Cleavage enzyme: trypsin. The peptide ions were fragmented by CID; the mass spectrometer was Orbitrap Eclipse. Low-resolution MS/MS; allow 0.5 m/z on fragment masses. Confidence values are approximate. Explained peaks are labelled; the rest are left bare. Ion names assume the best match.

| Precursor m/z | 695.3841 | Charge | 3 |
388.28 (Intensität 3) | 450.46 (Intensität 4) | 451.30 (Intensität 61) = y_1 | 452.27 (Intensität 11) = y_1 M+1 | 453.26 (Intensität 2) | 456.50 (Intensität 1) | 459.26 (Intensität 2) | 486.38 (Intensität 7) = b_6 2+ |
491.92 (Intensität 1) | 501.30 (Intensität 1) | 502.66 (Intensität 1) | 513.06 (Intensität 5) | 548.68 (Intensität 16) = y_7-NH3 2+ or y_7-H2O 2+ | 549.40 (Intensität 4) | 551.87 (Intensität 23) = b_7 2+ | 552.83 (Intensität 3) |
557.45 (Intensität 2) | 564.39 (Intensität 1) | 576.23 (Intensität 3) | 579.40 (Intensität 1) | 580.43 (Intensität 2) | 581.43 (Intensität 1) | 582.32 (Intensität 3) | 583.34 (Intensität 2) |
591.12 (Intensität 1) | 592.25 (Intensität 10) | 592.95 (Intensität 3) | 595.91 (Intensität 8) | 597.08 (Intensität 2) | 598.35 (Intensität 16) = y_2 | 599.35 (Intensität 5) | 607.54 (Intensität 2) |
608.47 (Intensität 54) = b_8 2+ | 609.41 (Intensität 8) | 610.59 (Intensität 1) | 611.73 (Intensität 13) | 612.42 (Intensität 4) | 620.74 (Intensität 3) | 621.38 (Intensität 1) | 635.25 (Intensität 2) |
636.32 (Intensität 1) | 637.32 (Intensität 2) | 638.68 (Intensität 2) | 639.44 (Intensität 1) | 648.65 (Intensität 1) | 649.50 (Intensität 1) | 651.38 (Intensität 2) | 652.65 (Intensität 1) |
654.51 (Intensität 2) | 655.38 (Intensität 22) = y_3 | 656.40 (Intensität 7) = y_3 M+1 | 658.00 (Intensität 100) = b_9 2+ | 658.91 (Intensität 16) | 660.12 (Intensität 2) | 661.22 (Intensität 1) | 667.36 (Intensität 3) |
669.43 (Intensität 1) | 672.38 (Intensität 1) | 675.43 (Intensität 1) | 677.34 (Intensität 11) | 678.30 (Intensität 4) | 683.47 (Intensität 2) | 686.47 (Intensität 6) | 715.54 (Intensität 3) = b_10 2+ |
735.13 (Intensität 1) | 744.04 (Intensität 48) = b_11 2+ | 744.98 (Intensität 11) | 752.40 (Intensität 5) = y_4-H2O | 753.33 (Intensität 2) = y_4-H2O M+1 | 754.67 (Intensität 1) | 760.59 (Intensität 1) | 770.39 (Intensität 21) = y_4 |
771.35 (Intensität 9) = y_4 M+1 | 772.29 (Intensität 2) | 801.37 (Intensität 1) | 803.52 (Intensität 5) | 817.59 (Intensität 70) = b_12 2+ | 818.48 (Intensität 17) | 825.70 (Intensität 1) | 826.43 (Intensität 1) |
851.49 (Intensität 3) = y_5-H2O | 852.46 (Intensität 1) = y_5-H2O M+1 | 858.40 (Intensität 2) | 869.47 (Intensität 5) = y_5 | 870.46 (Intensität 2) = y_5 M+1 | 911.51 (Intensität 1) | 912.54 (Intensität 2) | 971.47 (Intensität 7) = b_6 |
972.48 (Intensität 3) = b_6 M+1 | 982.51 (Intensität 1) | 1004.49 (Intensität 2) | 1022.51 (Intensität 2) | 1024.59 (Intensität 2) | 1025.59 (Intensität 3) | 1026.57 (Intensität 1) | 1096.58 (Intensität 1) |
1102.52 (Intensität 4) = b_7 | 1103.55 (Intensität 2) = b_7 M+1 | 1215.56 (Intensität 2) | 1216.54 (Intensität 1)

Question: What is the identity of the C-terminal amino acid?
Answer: The residue is lysine (K).

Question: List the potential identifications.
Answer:
- [TMTpro]-GFYEGIMLVDGFK[TMTpro] [0.99]

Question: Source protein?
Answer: Leucine--tRNA ligase, cytoplasmic (LARS1, Q9P2J5), residues 471 to 483.

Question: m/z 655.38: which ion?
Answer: The signal at m/z 655.38 corresponds to y_3, namely the last 3 residues (GFK), charge 1+.

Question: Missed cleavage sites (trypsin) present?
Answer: None.

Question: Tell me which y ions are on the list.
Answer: y1, y2, y3, y4 and y5.